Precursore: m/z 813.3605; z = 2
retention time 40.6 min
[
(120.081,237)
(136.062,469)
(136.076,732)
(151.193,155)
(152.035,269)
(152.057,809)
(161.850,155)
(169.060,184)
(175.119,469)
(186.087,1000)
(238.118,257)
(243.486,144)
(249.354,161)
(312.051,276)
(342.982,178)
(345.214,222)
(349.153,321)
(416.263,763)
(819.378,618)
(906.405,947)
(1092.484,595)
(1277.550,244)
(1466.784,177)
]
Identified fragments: 175.119 (y(1)); 416.263 (y(3)); 819.378 (y(7)); 906.405 (y(8)); 1092.484 (y(9)); 1277.550 (y(11)); 186.087 (b(2)); 349.153 (b(3)); 169.060 (b(2)-NH3); 136.076 (immonium Y)
Candidate: GQYGQWSGC[+57.0215]ADLQR
Estimated probability: 99%
Other candidates: none found
Modifications: carbamidomethylation on C9; Precursor error: +0.7 ppm; Backbone bonds with an ion: 7 of 13; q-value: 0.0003; Source protein: X8 domain-containing protein (PROFUN_10781, A0A2P6NCY2)

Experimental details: The study covers Lodderomyces parapsilosis and Planoprotostelium fungivorum. Recorded for this sample: material: amoeba trophozoite cytoplasmic granules; medium: 2 mM phosphate buffer with Candida parapsilosis as food; extract: 2% acetic acid extract of membrane pellet, 10 kDa concentrated. Proteolysis: trypsin. The spectra were recorded on Q Exactive HF.